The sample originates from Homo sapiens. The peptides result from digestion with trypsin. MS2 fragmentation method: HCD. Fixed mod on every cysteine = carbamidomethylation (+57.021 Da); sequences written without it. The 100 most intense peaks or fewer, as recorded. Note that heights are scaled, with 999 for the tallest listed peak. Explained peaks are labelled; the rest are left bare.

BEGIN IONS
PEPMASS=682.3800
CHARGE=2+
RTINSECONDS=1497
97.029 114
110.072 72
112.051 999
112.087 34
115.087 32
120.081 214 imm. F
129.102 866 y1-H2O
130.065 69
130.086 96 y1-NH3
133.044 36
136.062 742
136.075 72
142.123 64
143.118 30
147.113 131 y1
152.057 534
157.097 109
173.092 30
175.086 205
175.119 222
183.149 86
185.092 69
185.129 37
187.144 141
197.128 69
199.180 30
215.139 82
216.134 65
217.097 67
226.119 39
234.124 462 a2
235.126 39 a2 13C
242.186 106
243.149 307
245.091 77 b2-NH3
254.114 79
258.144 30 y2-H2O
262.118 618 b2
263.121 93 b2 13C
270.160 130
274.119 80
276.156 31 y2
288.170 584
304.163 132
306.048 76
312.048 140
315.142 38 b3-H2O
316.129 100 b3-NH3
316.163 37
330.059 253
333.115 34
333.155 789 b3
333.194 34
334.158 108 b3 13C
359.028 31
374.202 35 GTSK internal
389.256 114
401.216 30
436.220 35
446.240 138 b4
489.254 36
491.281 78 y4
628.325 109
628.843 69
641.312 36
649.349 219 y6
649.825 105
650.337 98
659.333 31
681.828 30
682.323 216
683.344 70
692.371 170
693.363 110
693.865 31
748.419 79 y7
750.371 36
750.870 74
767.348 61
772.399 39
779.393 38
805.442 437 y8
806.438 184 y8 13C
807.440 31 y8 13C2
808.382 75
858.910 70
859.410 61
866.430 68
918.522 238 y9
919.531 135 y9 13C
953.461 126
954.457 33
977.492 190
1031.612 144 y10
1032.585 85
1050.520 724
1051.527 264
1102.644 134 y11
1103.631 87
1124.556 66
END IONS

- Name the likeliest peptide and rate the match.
  NFALLGVGTSKEK (prob. 0.99)

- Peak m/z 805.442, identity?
  The peak at m/z 805.442 is assigned to y8, which represents the last 8 residues (GVGTSKEK), charge 1+.

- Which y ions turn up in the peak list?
  y1, y2, y4, y6, y7, y8, y9, y10 and y11.